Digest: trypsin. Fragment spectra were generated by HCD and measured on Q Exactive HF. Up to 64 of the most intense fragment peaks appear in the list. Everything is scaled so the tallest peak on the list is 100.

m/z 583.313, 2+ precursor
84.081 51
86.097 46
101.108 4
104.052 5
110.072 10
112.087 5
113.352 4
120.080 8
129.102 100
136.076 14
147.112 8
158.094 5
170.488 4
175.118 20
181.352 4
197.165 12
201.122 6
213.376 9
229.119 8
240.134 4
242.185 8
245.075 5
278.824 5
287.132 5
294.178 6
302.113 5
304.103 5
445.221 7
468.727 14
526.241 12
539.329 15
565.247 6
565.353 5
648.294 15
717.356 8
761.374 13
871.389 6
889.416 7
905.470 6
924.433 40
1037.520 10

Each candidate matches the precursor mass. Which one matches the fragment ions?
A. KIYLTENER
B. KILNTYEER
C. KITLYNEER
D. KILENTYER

It's A: KIYLTENER. b and y ions that find a matching peak: 6 for A, 4 for B, 4 for C and 4 for D.

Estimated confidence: 0.99
Labelled peaks: 84.08 [Imm-K-NH3], 86.10 [Imm-L/I], 101.11 [a1], 112.09 [Imm-R-NH3], 136.08 [Imm-Y], 158.09 [y1-NH3], 175.12 [y1], 242.19 [b2], 287.13 [y2-NH3], 648.29 [y5], 761.37 [y6], 924.43 [y7], 1037.52 [y8]